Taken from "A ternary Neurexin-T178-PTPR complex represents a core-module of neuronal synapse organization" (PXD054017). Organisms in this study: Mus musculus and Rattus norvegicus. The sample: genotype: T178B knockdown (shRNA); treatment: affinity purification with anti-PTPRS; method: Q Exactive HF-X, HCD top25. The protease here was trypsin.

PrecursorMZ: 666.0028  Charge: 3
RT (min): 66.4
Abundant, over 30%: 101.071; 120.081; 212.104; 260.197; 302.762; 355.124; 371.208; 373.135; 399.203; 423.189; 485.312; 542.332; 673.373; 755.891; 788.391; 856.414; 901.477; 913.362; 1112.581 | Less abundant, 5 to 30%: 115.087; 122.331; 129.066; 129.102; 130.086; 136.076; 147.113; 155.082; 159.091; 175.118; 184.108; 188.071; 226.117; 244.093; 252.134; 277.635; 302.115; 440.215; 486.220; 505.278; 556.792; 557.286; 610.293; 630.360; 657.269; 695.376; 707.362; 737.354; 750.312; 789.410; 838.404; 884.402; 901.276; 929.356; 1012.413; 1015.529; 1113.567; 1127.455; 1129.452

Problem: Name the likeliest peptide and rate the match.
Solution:
1) EDQLPPGFPNIDMGPQLK (99%)

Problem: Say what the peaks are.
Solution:
101.07: imm(Q)
120.08: imm(F)
129.10: y1-H2O
130.09: y1-NH3
147.11: y1
155.08: PG internal
184.11: PN-CO internal
212.10: PN internal
226.12: PQ internal
244.09: DQ internal
252.13: PPG internal
260.20: y2
355.12: b3-H2O
373.14: b3
399.20: PPGF internal
440.22: PNID internal
485.31: y4
486.22: b4
542.33: y5
556.79: y10++
673.37: y6
707.36: y13++
737.35: b7
755.89: y14++
788.39: y7
884.40: b8
901.48: y8
1015.53: y9
1112.58: y10